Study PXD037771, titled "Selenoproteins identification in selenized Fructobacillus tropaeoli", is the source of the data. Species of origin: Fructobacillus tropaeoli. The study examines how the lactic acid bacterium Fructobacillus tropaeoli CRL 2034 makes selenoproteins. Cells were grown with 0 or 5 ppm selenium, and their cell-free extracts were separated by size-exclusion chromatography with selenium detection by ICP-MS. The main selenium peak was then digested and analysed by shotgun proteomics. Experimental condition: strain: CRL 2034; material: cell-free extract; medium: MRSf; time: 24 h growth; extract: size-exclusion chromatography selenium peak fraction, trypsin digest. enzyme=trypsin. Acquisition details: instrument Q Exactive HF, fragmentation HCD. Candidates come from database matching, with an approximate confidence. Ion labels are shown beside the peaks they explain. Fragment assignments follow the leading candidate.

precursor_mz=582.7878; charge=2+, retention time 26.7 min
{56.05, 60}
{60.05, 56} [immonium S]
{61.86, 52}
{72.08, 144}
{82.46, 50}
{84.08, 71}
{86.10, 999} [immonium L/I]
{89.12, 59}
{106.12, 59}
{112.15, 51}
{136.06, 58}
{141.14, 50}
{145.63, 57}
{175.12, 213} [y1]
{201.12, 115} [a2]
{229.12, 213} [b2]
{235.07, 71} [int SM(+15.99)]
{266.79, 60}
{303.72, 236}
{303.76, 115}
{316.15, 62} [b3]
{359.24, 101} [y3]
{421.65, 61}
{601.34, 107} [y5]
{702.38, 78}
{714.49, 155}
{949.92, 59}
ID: IDSM(+15.99)TNQAIR
Match probability: 0.99
PTMs: oxidation on M4 | Calculated mass: 1163.5605 Da | Mass error: +0.5 ppm | Matched intensity: 57% | Bonds covered: 5 of 9 | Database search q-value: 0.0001 | Protein: Arabinogalactan endo-beta-1,4-galactanase (R53137_KAKDMLNK_00482, A0ABN9YN89) | Taxon: Fructobacillus tropaeoli | Precursor neutral mass: 1163.561 Da | Residues the ladder does not order: I1-D2, M4-T5, N6-Q7, A8-I9